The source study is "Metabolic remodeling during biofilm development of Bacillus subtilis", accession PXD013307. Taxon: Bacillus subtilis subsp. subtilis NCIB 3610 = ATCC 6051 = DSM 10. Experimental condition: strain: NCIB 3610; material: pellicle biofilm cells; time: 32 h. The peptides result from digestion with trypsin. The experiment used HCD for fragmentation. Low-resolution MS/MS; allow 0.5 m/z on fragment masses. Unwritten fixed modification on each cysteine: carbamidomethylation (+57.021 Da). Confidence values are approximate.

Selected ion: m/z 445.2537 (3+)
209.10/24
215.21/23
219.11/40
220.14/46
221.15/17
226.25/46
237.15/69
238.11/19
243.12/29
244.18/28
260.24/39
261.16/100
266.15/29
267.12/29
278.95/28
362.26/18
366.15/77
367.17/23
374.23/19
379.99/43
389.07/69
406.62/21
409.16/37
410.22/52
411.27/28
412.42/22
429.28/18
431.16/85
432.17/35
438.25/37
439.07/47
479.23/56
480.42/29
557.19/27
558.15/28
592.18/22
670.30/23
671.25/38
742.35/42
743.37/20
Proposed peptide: VHELLET(-18.01)VGLNK
Probability: 0.45
Could also be: VHELLE(-18.01)TVGLNK - 0.40
From protein: Oligopeptide transport ATP-binding protein OppF (oppF, P24137); Location: 130-141; Species: Bacillus subtilis; Neutral mass: 1332.739 Da
Labelled peaks, taking the likeliest candidate: 261.16 (y2), 374.23 (y3), 431.16 (y4), 742.35 (y7), 237.15 (b2), 366.15 (b3), 479.23 (b4), 592.18 (b5), 243.12 (y2-H2O), 219.11 (b2-H2O), 209.10 (a2), 367.17 (b3 iso1), 432.17 (y4 iso1), 743.37 (y7 iso1)